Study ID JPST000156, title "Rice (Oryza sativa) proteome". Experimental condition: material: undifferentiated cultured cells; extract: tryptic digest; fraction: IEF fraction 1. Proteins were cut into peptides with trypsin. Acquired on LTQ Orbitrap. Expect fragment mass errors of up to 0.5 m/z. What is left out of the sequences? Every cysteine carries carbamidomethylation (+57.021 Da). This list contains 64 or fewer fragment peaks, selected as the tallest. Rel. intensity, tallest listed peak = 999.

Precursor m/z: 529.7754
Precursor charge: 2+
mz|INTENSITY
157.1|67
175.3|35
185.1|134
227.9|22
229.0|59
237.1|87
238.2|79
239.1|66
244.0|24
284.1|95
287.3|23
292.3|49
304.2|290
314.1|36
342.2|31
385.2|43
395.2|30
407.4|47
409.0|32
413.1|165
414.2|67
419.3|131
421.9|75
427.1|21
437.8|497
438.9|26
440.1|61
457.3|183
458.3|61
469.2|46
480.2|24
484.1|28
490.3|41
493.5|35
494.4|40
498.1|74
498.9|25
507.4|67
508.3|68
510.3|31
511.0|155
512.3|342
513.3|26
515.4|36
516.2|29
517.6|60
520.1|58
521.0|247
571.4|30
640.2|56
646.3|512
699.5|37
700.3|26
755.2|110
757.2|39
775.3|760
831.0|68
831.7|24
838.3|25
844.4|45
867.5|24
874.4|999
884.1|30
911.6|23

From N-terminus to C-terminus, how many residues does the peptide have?
Number of residues: 9.

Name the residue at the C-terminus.
Arginine, written R.

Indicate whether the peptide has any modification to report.
Nope.

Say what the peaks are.
y7+ = 874.4, y6+ = 775.3, y5+ = 646.3, y7++ = 437.8, y2+ = 304.2, p-H2O++ = 521.0, b4+ = 413.1, b2+ = 185.1, y3+ = 419.3, b7+ = 755.2, b3+ = 284.1, b5-H2O+ = 508.3, b6+ = 640.2, a4+ = 385.2, y6-H2O+ = 757.2, b4-H2O+ = 395.2, b8-NH3+ = 867.5

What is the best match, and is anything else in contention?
{"AIVELNDER": "99%"}

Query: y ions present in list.
y2, y3, y5, y6 and y7.